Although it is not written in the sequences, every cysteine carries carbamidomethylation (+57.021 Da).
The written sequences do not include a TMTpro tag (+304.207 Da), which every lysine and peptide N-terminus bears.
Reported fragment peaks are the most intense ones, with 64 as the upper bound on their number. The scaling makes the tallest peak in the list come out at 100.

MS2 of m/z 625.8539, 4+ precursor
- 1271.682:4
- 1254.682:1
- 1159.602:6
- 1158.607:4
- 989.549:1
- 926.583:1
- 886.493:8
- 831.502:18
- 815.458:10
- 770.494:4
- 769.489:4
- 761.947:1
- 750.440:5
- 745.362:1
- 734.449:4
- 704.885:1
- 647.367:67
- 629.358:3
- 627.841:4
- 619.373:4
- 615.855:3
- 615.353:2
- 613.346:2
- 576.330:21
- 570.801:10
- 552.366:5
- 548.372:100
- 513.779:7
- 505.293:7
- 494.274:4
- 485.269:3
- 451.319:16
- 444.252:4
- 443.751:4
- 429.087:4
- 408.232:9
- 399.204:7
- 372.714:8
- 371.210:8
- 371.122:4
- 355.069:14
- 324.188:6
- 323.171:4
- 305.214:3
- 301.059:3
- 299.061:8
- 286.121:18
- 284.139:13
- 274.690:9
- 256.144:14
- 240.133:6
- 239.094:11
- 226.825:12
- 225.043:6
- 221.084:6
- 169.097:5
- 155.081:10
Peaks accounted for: y1 +K (451.319) | y2 +P (548.372) | y2 2+ (274.690) | y3 +W (734.449) | y4 +P (831.502) | y8 2+ (615.353) | b2 +AE (505.293) | b3 +A (576.330) | b4 +A (647.367) | b6 +PA (815.458) | b7 +A (886.493) | b11 (1158.607) | b12 +I (1271.682) | y18-H2O 2+ (989.549) | b4-H2O (629.358) | a4 (619.373) | internal PG (155.081) | internal AP (169.097) | internal AAP (240.133) | internal PW-CO (256.144) | internal PW (284.139) | internal PGM (286.121) | internal IPGM (399.204) | internal LPWP (494.274) | tag ion (305.214) | y8 2+ isotope (615.855)
Ranked matches:
- AEAAPAATGGGIPGMLPWPK, 0.99
Mods: only the fixed ones; Chemical formula: C102[13C]14H184N24[15N]4O30S; Matched intensity: 69%; Cleavages seen: 11 of 19; Residues whose order the peaks leave open: A1-E2, P5-A6, T8-G11, P13-L16

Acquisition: Proteins were subjected to digestion with trypsin. Recorded on Orbitrap Fusion Lumos.